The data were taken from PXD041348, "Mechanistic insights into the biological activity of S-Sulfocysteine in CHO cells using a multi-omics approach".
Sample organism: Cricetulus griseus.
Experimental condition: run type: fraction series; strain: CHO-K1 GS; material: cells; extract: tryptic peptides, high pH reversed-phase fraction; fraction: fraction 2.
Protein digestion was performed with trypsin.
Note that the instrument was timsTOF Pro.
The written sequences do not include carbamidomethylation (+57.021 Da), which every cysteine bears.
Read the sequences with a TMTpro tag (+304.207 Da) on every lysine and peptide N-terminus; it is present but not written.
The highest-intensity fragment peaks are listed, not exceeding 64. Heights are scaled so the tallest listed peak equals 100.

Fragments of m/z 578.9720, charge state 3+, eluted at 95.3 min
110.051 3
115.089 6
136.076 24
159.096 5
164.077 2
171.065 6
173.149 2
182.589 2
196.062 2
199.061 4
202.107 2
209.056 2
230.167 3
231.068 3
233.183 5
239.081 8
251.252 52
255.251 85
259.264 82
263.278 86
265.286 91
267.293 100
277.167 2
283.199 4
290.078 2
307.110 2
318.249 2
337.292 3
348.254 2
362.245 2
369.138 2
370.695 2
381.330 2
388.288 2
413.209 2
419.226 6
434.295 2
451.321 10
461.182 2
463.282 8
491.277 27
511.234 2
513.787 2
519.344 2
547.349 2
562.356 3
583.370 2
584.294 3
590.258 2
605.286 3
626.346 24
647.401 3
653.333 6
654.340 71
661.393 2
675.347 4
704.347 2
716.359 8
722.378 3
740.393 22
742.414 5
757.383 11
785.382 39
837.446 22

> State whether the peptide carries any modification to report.
No, none.

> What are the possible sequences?
GEYMIPCEK
Match confidence: confident
Alternatives: -

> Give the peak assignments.
- y1, 451.32
- y3, 740.39
- y4, 837.45
- y4(2+), 419.23
- b2, 491.28
- b3, 654.34
- b4, 785.38
- y1-NH3, 434.30
- y2-H2O, 562.36
- y3-H2O, 722.38
- a2, 463.28
- a3, 626.35
- a4, 757.38
- imm Y, 136.08

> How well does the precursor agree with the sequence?
The deviation from the calculated m/z of 578.9732 is -2.1 ppm.